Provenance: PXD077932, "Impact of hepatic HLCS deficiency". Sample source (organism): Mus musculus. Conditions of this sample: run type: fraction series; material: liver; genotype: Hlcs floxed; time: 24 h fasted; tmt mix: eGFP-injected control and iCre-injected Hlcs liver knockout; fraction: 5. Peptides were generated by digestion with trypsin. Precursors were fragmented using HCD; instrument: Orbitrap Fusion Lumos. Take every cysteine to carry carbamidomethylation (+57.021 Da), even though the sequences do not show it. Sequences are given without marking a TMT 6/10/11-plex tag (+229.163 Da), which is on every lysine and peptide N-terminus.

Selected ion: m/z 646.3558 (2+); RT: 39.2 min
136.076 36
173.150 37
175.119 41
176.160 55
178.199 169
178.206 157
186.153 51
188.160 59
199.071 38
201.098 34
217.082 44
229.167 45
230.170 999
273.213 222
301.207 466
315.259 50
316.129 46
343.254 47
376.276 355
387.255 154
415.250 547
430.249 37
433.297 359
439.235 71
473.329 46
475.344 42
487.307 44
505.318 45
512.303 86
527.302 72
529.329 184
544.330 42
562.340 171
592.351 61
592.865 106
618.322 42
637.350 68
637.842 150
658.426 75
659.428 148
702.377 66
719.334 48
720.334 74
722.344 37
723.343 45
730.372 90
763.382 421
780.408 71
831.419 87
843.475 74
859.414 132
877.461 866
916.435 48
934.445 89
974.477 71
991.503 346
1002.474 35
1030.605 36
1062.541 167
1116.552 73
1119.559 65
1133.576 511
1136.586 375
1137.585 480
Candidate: ANPW[+31.9898]EGK
Est. probability: 90%
Alternative assignments: none close
Modified residues: dioxidation on W4
Precursor mass error: -0.3 ppm
Share of listed intensity explained: 61%
Bonds covered: 6 of 6
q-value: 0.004
Protein match: Aflatoxin B1 aldehyde reductase member 2 (Akr7a2, Q8CG76)
Protein's organism: Mus musculus
Stretches of unproven order: none
Marked peaks: 230.170 tag ion, 273.213 a1+, 301.207 b1+, 316.129 PW[+31.9898] internal, 376.276 y1+, 387.255 a2+, 415.250 b2+, 433.297 y2+, 439.235 y5++, 512.303 b3+, 544.330 y3-H2O+, 562.340 y3+, 637.350 p-H2O++, 637.842 p-NH3++, 702.377 a4+, 730.372 b4+, 763.382 y4-NH3+, 780.408 y4+, 831.419 a5+, 859.414 b5+, 877.461 y5+, 916.435 b6+, 974.477 y6-NH3+, 991.503 y6+